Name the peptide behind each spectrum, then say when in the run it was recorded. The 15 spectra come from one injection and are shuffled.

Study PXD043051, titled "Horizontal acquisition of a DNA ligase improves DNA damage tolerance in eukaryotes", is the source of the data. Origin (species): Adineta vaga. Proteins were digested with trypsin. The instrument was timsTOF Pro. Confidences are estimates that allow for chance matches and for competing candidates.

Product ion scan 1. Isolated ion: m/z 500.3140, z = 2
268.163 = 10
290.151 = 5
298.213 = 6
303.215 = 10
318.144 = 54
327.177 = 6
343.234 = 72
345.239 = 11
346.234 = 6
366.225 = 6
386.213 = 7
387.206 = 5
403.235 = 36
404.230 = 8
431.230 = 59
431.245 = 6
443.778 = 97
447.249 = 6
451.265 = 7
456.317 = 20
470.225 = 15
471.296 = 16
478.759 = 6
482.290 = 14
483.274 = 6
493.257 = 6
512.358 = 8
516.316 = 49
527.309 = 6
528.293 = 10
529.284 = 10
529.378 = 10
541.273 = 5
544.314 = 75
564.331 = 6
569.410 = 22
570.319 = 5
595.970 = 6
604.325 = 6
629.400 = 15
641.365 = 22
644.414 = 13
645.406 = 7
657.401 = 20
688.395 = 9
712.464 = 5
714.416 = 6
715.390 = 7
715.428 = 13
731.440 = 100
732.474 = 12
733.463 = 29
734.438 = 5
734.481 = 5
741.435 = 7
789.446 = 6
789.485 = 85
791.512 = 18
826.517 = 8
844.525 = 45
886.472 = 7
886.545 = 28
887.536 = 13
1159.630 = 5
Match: LPGYLIPVK (confidence 99%)
What each peak is: 343.234: y3 | 456.317: y4 | 569.410: y5 | 732.474: y6 | 789.485: y7 | 886.545: y8 | 443.778: y8^2 | 268.163: b3 | 431.230: b4 | 544.314: b5 | 657.401: b6 | 715.428: y6-NH3 | 403.235: a4 | 516.316: a5 | 629.400: a6 | 318.144: internal PGY | 641.365: internal PGYLIP
Recorded at 55.0 min

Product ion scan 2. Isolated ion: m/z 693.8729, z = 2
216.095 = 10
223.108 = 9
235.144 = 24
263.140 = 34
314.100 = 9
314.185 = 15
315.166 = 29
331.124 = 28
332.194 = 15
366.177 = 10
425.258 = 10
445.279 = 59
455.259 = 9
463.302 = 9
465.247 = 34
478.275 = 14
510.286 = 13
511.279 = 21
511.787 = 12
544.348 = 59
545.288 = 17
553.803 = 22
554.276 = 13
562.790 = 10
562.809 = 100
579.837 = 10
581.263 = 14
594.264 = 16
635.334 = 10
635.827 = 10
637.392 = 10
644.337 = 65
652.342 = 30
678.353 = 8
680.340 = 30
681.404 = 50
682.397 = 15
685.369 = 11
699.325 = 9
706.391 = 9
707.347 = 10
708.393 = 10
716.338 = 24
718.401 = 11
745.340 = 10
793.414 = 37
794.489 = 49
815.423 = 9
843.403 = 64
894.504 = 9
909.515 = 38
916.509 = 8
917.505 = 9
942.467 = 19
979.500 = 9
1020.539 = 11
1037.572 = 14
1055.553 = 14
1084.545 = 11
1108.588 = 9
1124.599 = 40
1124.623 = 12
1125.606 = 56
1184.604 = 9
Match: VYSQDLHVIQGK (confidence 99%)
What each peak is: 332.194: y3 | 445.279: y4 | 544.348: y5 | 681.404: y6 | 794.489: y7 | 909.515: y8 | 455.259: y8^2 | 1037.572: y9 | 1124.599: y10 | 562.809: y10^2 | 644.337: y11^2 | 263.140: b2 | 843.403: b7 | 942.467: b8 | 1055.553: b9 | 314.185: y3-H2O | 315.166: y3-NH3 | 1020.539: y9-NH3 | 510.286: y9-H2O^2 | 553.803: y10-H2O^2 | 635.334: y11-H2O^2 | 635.827: y11-NH3^2 | 235.144: a2 | 685.369: precursor-NH3^2 | 331.124: internal SQD | 366.177: internal DLH | 463.302: internal LHVI | 465.247: internal DLHV | 478.275: internal HVIQ
Recorded at 29.8 min

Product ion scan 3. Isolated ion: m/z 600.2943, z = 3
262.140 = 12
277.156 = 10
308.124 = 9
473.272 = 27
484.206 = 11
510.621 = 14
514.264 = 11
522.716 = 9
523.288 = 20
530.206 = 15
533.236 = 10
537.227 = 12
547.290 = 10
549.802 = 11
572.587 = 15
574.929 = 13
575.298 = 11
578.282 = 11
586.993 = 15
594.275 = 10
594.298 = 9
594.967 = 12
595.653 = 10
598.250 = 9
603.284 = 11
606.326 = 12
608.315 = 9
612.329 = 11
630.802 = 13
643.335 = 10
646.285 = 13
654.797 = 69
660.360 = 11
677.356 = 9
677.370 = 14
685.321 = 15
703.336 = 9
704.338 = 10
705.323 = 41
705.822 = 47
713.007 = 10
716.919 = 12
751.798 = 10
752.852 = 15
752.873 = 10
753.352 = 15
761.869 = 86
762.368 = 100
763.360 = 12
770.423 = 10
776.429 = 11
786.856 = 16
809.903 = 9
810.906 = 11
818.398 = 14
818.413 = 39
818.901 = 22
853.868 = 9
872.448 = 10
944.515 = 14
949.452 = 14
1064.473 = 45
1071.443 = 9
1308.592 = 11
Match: YLLTLMDEC(cam)LREDK (confidence 99%)
What each peak is: 262.140: y2 | 547.290: y4 | 660.360: y5 | 949.452: y7 | 1064.473: y8 | 598.250: y9^2 | 1308.592: y10 | 654.797: y10^2 | 705.323: y11^2 | 761.869: y12^2 | 818.413: y13^2 | 277.156: b2 | 643.335: y5-NH3 | 646.285: y10-NH3^2 | 752.852: y12-H2O^2 | 753.352: y12-NH3^2 | 809.903: y13-NH3^2 | 473.272: b4-H2O | 594.298: precursor-H2O^3 | 514.264: internal LRED | 705.822: y11^2 iso1 | 762.368: y12^2 iso1
Recorded at 66.5 min

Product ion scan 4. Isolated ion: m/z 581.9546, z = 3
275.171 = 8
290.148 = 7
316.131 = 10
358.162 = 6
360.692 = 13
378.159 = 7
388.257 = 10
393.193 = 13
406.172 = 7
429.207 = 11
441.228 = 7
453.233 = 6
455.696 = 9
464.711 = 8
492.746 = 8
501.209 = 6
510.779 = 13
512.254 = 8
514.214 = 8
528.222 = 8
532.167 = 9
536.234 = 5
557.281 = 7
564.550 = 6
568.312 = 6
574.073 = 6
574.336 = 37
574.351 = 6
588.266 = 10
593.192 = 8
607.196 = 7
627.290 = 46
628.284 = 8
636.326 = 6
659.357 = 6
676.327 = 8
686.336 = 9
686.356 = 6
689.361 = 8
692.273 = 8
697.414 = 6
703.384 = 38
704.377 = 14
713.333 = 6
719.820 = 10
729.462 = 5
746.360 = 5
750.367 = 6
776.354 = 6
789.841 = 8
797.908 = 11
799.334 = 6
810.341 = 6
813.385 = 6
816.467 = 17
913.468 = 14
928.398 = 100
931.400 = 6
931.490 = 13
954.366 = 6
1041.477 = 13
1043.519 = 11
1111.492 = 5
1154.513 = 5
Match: VFHGADWDIEWLQK (confidence 99%)
What each peak is: 275.171: y2 | 388.257: y3 | 574.336: y4 | 703.384: y5 | 816.467: y6 | 931.490: y7 | 441.228: b4 | 512.254: b5 | 627.290: b6 | 928.398: b8 | 1041.477: b9 | 686.356: y5-NH3 | 913.468: y7-H2O | 455.696: b8-H2O^2 | 316.131: internal EW | 358.162: internal DIE
Recorded at 70.3 min

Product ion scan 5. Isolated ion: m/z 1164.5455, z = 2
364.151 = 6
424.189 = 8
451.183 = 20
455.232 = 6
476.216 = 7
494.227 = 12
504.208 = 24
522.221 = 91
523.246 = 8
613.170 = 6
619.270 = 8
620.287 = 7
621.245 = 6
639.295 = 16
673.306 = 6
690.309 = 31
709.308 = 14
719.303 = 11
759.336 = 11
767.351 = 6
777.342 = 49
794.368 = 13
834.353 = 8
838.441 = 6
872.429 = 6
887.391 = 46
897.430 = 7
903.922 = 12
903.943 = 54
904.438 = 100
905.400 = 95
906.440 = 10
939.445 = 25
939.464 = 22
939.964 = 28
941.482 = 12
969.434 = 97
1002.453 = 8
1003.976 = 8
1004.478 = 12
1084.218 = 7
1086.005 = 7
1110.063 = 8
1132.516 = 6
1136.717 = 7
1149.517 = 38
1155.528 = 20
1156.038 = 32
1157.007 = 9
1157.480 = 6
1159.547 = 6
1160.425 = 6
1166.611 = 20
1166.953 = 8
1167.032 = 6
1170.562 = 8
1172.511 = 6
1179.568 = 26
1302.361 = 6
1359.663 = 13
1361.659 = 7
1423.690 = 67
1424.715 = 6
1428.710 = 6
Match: GTYEAPASQPFPLPYADNFDK (confidence 99%)
What each peak is: 523.246: y4 | 709.308: y6 | 969.434: y8 | 1179.568: y10 | 1423.690: y12 | 903.943: y16^2 | 939.464: y17^2 | 1003.976: y18^2 | 451.183: b4 | 522.221: b5 | 619.270: b6 | 690.309: b7 | 777.342: b8 | 905.400: b9 | 1002.453: b10 | 1149.517: b11 | 1359.663: b13 | 621.245: y5-NH3 | 504.208: b5-H2O | 759.336: b8-H2O | 887.391: b9-H2O | 494.227: a5 | 1155.528: precursor-H2O^2 | 1156.038: precursor-NH3^2 | 364.151: internal YEA | 904.438: y16^2 iso1 | 939.964: y17^2 iso1 | 1004.478: y18^2 iso1
Recorded at 75.8 min

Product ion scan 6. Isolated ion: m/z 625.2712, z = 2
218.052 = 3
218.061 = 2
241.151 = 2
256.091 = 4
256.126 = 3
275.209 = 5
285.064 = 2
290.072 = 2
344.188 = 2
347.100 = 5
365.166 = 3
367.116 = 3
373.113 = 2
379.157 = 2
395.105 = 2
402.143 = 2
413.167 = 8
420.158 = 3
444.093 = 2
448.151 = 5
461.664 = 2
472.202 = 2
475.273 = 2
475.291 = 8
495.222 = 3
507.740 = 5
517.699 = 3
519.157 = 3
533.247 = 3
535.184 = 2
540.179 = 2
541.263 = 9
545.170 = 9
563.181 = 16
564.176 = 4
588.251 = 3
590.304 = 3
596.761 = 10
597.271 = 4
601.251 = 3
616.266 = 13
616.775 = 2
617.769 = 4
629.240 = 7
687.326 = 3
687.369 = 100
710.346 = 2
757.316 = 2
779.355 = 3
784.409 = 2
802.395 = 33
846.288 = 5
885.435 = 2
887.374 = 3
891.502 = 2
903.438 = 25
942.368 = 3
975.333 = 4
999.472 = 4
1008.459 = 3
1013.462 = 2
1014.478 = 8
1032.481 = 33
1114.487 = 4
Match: GC(cam)ETDPDAEKK (confidence 99%)
What each peak is: 275.209: y2 | 475.291: y4 | 590.304: y5 | 687.369: y6 | 344.188: y6^2 | 802.395: y7 | 903.438: y8 | 1032.481: y9 | 596.761: y10^2 | 218.061: b2 | 347.100: b3 | 448.151: b4 | 563.181: b5 | 846.288: b8 | 975.333: b9 | 885.435: y8-H2O | 1014.478: y9-H2O | 507.740: y9-H2O^2 | 588.251: y10-NH3^2 | 545.170: b5-H2O | 420.158: a4 | 535.184: a5 | 616.266: precursor-H2O^2 | 413.167: internal PDAE | 541.263: internal PDAEK
Recorded at 1.4 min

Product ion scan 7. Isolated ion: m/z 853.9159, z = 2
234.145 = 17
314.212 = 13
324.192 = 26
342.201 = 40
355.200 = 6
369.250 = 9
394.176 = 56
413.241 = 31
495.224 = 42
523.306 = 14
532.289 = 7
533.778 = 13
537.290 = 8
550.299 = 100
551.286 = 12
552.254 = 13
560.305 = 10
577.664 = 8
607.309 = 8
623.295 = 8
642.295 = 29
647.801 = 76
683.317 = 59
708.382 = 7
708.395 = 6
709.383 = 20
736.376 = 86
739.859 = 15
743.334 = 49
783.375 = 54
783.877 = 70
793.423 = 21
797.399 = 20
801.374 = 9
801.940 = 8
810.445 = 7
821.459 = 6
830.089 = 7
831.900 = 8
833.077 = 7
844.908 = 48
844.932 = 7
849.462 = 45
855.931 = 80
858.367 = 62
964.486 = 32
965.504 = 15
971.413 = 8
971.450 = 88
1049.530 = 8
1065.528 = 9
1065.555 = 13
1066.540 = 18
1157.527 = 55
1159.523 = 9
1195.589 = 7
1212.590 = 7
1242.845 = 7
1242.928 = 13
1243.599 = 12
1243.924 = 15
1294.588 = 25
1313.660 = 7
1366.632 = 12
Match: (ac)-VSIAHWLDTFTC(cam)SK (confidence 99%)
What each peak is: 234.145: y2 | 394.176: y3 | 495.224: y4 | 642.295: y5 | 743.334: y6 | 858.367: y7 | 971.450: y8 | 1157.527: y9 | 1294.588: y10 | 647.801: y10^2 | 683.317: y11^2 | 739.859: y12^2 | 783.375: y13^2 | 342.201: b3 | 413.241: b4 | 550.299: b5 | 736.376: b6 | 849.462: b7 | 964.486: b8 | 1065.528: b9 | 1212.590: b10 | 1313.660: b11 | 324.192: b3-H2O | 532.289: b5-H2O | 314.212: a3 | 708.382: a6 | 844.908: precursor-H2O^2 | 552.254: internal HWLD | 783.877: y13^2 iso1
Recorded at 94.7 min

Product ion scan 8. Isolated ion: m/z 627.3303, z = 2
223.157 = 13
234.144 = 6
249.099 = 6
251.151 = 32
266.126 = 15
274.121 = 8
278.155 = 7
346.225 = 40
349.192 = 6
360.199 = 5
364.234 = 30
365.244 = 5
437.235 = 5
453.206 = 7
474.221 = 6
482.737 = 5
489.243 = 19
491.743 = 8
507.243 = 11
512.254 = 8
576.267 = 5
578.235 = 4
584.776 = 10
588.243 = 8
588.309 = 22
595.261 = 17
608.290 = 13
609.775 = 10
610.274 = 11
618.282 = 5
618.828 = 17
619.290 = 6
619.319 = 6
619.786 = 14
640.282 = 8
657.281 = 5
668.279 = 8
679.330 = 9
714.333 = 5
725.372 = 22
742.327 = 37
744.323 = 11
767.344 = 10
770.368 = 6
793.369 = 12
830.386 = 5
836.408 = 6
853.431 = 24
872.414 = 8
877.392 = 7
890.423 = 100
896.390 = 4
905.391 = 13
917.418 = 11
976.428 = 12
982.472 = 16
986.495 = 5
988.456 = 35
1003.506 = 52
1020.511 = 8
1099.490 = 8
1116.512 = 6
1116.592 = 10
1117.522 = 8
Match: HLIPNATSGESK (confidence 99%)
What each peak is: 234.144: y2 | 507.243: y5 | 608.290: y6 | 679.330: y7 | 793.369: y8 | 890.423: y9 | 1003.506: y10 | 1116.592: y11 | 251.151: b2 | 364.234: b3 | 1020.511: b10 | 872.414: y9-H2O | 346.225: b3-H2O | 437.235: b9-H2O^2 | 223.157: a2
Probably co-isolated: HQASGNFYAMK, 2+, precursor 627.29. Ions: 266.126: b2 | 278.155: y2 | 349.192: y3 | 512.254: y4 | 595.261: b6 | 742.327: b7 | 830.386: y7 | 905.391: b8 | 917.418: y8 | 976.428: b9 | 988.456: y9 | 1116.512: y10
Recorded at 13.9 min

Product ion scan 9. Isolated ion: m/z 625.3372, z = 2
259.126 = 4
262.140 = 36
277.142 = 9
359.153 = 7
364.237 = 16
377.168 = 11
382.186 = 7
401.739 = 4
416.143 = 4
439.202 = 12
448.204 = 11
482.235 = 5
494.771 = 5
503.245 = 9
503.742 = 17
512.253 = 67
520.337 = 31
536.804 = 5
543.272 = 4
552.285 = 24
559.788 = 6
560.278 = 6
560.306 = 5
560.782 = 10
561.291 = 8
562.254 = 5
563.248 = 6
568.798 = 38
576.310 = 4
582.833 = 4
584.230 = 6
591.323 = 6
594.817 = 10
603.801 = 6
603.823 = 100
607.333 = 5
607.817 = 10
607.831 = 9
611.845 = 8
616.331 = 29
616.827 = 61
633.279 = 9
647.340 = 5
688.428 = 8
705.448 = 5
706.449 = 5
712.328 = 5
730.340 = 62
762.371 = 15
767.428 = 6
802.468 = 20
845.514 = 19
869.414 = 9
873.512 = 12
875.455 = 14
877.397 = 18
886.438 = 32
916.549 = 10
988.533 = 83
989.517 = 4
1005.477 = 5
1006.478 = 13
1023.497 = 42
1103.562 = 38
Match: IIHRPANADDK (confidence 99%)
What each peak is: 262.140: y2 | 377.168: y3 | 448.204: y4 | 562.254: y5 | 633.279: y6 | 730.340: y7 | 886.438: y8 | 1023.497: y9 | 512.253: y9^2 | 568.798: y10^2 | 364.237: b3 | 520.337: b4 | 688.428: b6 | 802.468: b7 | 401.739: b7^2 | 873.512: b8 | 988.533: b9 | 494.771: b9^2 | 1103.562: b10 | 552.285: b10^2 | 359.153: y3-H2O | 712.328: y7-H2O | 869.414: y8-NH3 | 1005.477: y9-H2O | 1006.478: y9-NH3 | 503.245: y9-H2O^2 | 503.742: y9-NH3^2 | 559.788: y10-H2O^2 | 560.278: y10-NH3^2 | 543.272: b10-H2O^2 | 845.514: a8 | 616.331: precursor-H2O^2 | 616.827: precursor-NH3^2 | 416.143: internal NADD | 584.230: internal PANADD
Recorded at 2.6 min

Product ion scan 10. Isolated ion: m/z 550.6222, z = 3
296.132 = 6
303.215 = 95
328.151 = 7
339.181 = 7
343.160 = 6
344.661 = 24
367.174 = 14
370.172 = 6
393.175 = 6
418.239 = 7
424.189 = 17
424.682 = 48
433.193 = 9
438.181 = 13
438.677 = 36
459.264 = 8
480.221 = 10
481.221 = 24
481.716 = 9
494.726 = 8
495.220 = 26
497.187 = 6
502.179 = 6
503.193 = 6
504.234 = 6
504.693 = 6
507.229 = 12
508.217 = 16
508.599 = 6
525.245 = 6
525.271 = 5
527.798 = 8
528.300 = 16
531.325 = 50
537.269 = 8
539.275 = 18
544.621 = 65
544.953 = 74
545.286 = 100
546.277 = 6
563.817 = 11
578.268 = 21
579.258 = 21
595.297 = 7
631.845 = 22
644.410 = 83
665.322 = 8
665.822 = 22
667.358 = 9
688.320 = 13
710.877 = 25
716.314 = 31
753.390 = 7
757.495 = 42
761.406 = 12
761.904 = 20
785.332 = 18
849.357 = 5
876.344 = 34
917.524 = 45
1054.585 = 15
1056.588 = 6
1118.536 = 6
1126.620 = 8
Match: QTSAHAHC(cam)ILLDKR (confidence 99%)
What each peak is: 303.215: y2 | 418.239: y3 | 531.325: y4 | 644.410: y5 | 757.495: y6 | 917.524: y7 | 459.264: y7^2 | 1054.585: y8 | 527.798: y8^2 | 631.845: y10^2 | 667.358: y11^2 | 710.877: y12^2 | 761.406: y13^2 | 525.245: b5 | 367.174: b7^2 | 370.172: b4-H2O | 507.229: b5-H2O | 508.217: b5-NH3 | 578.268: b6-H2O | 579.258: b6-NH3 | 716.314: b7-NH3 | 876.344: b8-NH3 | 438.181: b8-H2O^2 | 438.677: b8-NH3^2 | 494.726: b9-H2O^2 | 495.220: b9-NH3^2 | 665.322: b12-H2O^2 | 665.822: b12-NH3^2 | 544.621: precursor-H2O^3 | 544.953: precursor-NH3^3 | 545.286: precursor-NH3^3 iso1 | 761.904: y13^2 iso1
Recorded at 9.7 min

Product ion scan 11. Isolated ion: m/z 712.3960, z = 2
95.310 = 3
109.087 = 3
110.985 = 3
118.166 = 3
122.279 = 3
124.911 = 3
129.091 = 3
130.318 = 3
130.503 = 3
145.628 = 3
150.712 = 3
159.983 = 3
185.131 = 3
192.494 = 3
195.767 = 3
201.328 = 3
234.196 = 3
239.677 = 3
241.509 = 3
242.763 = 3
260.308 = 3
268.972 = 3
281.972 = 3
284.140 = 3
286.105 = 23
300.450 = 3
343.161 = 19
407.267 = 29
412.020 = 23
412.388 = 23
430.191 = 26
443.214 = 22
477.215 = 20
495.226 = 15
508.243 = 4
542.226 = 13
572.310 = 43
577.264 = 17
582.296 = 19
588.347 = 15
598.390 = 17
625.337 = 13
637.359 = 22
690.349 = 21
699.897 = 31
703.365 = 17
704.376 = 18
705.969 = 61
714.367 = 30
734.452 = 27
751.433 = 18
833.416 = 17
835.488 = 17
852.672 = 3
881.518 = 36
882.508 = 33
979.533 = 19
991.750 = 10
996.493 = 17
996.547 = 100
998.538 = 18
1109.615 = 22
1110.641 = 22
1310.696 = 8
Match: LSNIDFIVDLFK (confidence 98%)
What each peak is: 407.267: y3 | 734.452: y6 | 881.518: y7 | 996.547: y8 | 1109.615: y9 | 1310.696: y11 | 690.349: b6 | 979.533: y8-NH3 | 343.161: internal NID
Recorded at 96.7 min

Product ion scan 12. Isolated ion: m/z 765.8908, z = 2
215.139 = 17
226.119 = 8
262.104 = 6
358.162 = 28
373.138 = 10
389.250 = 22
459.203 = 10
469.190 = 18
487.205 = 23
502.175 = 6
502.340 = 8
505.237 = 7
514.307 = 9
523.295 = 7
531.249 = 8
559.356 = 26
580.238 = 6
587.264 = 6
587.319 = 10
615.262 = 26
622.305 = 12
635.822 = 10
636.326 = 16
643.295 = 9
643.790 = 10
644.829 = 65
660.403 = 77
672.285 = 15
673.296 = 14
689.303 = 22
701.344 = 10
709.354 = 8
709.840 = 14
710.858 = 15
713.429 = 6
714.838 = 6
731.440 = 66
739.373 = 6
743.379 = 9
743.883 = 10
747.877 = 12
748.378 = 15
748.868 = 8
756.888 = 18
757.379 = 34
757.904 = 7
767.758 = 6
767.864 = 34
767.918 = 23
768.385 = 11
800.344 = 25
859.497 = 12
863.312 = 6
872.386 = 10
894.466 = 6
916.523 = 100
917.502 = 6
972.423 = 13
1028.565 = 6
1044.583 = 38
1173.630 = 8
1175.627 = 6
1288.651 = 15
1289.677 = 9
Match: LEDEQGQATNLGKK (confidence 99%)
What each peak is: 559.356: y5 | 660.403: y6 | 731.440: y7 | 859.497: y8 | 916.523: y9 | 1044.583: y10 | 1173.630: y11 | 587.319: y11^2 | 1288.651: y12 | 644.829: y12^2 | 709.354: y13^2 | 358.162: b3 | 487.205: b4 | 615.262: b5 | 672.285: b6 | 800.344: b7 | 972.423: b9 | 713.429: y7-H2O | 635.822: y12-H2O^2 | 469.190: b4-H2O | 215.139: a2 | 587.264: a5 | 756.888: precursor-H2O^2 | 757.379: precursor-NH3^2 | 373.138: internal DEQ | 502.175: internal EDEQ | 636.326: y12-H2O^2 iso1
Recorded at 12.6 min

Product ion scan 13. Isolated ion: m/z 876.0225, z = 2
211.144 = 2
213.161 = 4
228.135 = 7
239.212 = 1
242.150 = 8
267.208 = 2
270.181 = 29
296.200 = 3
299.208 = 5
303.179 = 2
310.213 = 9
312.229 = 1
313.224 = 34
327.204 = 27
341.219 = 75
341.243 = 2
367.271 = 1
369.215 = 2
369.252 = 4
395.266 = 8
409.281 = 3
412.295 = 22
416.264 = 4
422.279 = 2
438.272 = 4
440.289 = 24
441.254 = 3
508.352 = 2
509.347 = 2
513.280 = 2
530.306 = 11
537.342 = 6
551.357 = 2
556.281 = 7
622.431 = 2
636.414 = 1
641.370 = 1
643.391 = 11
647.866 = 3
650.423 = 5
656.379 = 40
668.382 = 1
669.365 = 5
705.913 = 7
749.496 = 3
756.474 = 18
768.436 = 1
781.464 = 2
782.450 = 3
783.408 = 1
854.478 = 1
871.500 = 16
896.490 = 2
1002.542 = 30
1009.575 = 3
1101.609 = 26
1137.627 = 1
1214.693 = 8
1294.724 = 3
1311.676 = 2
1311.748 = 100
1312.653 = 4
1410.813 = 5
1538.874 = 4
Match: VIGAVPIVMDILNLQR (confidence 99%)
What each peak is: 303.179: y2 | 416.264: y3 | 530.306: y4 | 643.391: y5 | 756.474: y6 | 871.500: y7 | 1002.542: y8 | 1101.609: y9 | 1214.693: y10 | 1311.748: y11 | 656.379: y11^2 | 1410.813: y12 | 705.913: y12^2 | 1538.874: y14 | 213.161: b2 | 270.181: b3 | 341.219: b4 | 440.289: b5 | 537.342: b6 | 650.423: b7 | 749.496: b8 | 513.280: y4-NH3 | 854.478: y7-NH3 | 1294.724: y11-NH3 | 647.866: y11-NH3^2 | 422.279: b5-H2O | 313.224: a4 | 412.295: a5 | 509.347: a6 | 622.431: a7 | 211.144: internal PI | 228.135: internal LN | 242.150: internal LQ | 310.213: internal VPI | 409.281: internal VPIV | 441.254: internal PIVM | 556.281: internal PIVMD | 669.365: internal PIVMDI
Recorded at 97.0 min

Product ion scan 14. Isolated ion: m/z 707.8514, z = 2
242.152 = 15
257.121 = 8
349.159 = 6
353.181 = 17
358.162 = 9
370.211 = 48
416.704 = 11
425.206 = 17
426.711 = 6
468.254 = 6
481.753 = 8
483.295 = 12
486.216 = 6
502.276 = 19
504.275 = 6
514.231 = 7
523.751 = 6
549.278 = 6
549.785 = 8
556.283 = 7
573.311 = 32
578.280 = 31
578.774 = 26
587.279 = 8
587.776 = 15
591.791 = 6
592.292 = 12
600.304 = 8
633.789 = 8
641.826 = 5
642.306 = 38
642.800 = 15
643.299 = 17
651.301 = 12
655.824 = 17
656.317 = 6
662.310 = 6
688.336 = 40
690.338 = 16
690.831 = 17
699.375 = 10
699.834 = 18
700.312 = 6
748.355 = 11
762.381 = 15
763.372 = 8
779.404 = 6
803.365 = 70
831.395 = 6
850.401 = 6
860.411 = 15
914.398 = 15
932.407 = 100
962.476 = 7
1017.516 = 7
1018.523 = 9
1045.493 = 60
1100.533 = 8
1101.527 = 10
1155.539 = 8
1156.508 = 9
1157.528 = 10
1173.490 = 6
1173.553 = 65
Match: LQQLEDDANVNR (confidence 99%)
What each peak is: 502.276: y4 | 573.311: y5 | 688.336: y6 | 803.365: y7 | 932.407: y8 | 1045.493: y9 | 1173.553: y10 | 587.279: y10^2 | 651.301: y11^2 | 242.152: b2 | 370.211: b3 | 483.295: b4 | 556.283: y5-NH3 | 914.398: y8-H2O | 1155.539: y10-H2O | 578.280: y10-H2O^2 | 578.774: y10-NH3^2 | 642.306: y11-H2O^2 | 642.800: y11-NH3^2 | 353.181: b3-NH3 | 358.162: internal LED | 486.216: internal QLED | 643.299: y11-NH3^2 iso1
Recorded at 27.7 min

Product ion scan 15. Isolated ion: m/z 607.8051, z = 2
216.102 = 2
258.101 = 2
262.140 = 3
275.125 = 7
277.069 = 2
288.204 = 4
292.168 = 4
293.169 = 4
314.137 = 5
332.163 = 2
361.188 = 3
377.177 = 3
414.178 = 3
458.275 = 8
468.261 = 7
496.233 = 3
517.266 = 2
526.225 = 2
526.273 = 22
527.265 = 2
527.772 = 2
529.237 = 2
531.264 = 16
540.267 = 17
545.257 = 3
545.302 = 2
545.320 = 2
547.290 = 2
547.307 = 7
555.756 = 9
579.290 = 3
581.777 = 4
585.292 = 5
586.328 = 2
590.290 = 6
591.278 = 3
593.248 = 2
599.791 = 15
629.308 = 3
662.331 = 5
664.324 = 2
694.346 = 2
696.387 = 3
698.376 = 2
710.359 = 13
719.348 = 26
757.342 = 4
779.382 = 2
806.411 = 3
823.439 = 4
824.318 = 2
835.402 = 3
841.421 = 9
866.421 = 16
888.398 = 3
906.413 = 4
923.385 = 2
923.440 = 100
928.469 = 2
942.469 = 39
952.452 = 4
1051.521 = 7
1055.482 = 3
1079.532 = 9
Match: YKGFGDC(cam)LVR (confidence 99%)
What each peak is: 547.307: y4 | 662.331: y5 | 719.348: y6 | 866.421: y7 | 923.440: y8 | 1051.521: y9 | 526.273: y9^2 | 292.168: b2 | 906.413: y8-NH3 | 517.266: y9-H2O^2 | 332.163: b3-NH3
Recorded at 34.7 min